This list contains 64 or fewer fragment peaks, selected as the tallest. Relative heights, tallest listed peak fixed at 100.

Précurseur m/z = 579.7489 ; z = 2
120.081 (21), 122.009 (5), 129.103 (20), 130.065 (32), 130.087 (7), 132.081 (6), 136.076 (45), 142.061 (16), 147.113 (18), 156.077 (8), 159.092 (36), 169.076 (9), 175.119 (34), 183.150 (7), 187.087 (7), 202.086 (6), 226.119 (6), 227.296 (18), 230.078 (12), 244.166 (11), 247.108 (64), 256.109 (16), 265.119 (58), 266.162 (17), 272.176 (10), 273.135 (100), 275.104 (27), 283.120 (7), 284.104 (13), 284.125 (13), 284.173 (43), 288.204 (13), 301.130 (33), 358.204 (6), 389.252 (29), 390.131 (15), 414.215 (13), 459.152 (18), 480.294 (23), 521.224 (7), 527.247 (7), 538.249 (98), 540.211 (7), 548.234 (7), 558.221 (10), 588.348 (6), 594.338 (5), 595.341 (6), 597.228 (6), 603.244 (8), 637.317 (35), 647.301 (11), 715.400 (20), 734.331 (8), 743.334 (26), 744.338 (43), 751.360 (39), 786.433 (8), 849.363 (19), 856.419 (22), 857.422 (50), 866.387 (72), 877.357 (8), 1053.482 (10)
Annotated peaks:
175.119 → y1+ +R
288.204 → y2+ +L
389.252 → y3+ +T
538.249 → y4+ +C(mmts)
637.317 → y5+ +V
751.360 → y6+ +N
866.387 → y7+ +D
521.224 → y4-NH3+
734.331 → y6-NH3+
849.363 → y7-NH3+
275.104 → b2-H2O+
390.131 → b3-H2O+
603.244 → b5-H2O+
265.119 → a2+
136.076 → Y immonium
Best candidate: EYDNVC(mmts)TLR (confidence 99%)
Modified residues: methylthio (MMTS) blocking on C6
Chemical formula: C47H75N13O17S2
Backbone bonds with an ion: 7 of 8
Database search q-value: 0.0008
Protein match: Trifunctional UDP-glucose 4,6-dehydratase/UDP-4-keto-6-deoxy-D-glucose 3,5-epimerase/UDP-4-keto-L-rhamnose-reductase RHM1 (RHM1, Q9SYM5)
Species: Arabidopsis thaliana

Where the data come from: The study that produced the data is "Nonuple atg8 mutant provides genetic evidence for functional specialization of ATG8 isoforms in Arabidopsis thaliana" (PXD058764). Source species: Arabidopsis thaliana. Proteolysis was carried out with trypsin. Run on Orbitrap Exploris 480, fragmented with HCD.